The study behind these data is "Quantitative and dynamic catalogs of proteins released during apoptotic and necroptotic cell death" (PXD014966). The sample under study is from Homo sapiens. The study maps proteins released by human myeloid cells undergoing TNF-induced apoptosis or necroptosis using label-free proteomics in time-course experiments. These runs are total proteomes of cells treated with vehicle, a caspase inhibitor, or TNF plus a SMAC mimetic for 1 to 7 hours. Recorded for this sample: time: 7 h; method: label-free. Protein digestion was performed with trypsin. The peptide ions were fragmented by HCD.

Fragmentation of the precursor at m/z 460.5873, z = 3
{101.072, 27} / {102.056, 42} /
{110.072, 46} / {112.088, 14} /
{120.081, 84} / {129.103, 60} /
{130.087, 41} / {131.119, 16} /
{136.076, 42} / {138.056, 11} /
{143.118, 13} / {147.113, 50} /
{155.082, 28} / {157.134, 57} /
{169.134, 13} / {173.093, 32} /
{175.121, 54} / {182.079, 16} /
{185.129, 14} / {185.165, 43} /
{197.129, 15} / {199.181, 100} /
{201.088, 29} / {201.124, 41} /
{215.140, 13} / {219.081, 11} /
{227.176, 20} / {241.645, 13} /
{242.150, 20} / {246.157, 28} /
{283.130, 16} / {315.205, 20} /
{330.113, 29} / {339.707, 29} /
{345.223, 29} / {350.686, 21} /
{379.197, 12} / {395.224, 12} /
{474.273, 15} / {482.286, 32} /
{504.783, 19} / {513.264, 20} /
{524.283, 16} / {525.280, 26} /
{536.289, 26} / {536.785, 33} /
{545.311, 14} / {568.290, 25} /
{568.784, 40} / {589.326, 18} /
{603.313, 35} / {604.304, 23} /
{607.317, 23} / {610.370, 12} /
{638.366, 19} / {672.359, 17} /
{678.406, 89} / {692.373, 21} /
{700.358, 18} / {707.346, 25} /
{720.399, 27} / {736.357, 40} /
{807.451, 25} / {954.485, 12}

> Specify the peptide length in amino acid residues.
12 residues.

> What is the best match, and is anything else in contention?
1) LLQAM(+15.99)EPVHVAR (near certain, 99%)

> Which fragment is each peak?
y1 175.121, y2 246.157, y3 345.223, y4 482.286, y4^2+ 241.645, y6 678.406, y6^2+ 339.707, y7 807.451, y8 954.485, y9^2+ 513.264, b2 227.176, y7-H2O^2+ 395.224, y10-H2O^2+ 568.290, y10-NH3^2+ 568.784, a2 199.181, immonium Q 101.072, immonium E 102.056, immonium H 110.072, immonium R-NH3 112.088

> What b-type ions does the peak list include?
b2.

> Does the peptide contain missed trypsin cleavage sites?
Zero missed sites.

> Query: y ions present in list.
y1, y2, y3, y4, y6, y7, y8 and y9.

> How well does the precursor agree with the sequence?
Calculated m/z 460.5870 implies an error of +0.7 ppm.